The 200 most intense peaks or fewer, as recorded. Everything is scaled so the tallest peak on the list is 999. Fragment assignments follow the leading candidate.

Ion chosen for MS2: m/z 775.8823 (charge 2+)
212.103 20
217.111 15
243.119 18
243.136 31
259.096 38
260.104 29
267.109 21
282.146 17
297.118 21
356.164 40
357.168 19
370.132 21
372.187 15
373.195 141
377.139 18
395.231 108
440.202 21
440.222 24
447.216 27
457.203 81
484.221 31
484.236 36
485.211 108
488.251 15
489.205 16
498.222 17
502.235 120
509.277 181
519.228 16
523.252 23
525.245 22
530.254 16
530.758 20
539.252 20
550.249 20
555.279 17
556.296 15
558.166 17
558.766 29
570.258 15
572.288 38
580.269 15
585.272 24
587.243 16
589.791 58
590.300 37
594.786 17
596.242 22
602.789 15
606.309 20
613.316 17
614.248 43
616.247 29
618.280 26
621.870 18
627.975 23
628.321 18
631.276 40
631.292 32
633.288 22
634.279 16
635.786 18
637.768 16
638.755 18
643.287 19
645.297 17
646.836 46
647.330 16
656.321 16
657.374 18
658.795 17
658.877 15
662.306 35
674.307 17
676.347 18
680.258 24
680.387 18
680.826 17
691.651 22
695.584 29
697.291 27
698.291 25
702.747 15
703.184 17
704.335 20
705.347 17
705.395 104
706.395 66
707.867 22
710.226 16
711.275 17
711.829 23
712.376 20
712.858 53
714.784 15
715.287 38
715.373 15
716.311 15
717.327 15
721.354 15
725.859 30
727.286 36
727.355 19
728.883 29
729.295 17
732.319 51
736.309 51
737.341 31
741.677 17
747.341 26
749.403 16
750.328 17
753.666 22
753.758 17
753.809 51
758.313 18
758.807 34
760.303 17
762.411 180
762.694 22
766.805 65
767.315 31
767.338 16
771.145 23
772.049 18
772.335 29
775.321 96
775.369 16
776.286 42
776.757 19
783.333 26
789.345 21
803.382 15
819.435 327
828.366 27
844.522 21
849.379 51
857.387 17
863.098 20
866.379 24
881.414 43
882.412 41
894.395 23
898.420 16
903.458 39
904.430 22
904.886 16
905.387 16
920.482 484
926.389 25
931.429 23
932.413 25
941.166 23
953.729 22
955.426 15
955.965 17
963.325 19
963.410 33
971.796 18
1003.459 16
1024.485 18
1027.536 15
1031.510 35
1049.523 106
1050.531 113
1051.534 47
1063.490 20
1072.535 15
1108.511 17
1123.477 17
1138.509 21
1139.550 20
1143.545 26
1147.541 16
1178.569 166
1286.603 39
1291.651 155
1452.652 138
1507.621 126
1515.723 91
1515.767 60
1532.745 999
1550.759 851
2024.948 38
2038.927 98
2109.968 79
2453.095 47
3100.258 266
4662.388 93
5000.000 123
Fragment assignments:
395.231 y3
509.277 y4
705.395 y6
762.411 y7
819.435 y8
920.482 y9
1049.523 y10
1178.569 y11
589.791 y11²⁺
1291.651 y12
260.104 b2
373.195 b3
502.235 b4
631.276 b5
732.319 b6
789.345 b7
903.458 y9-NH3
1031.510 y10-H2O
356.164 b3-NH3
484.221 b4-H2O
485.211 b4-NH3
614.248 b5-NH3
715.287 b6-NH3
828.366 b8-H2O
926.389 b9-NH3
1024.485 b10-H2O
1138.509 b11-H2O
1550.759 p
212.103 GGP internal
357.168 b3-NH3+i
706.395 y6+i
1050.531 y10+i
1051.534 y10+2i
First choice: QMLEETGGPVNFTK
Certainty: 99%
Mods: none; Formula: C67H107N17O23S; Precursor error: +3.5 ppm; Cleavages seen: 9 of 13; Measured neutral mass: 1549.750 Da; Order taken from the database: Q1-M2, P9-V10, F12-K14

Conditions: Sample from Adineta vaga. Digested with trypsin. Instrument used: timsTOF Pro.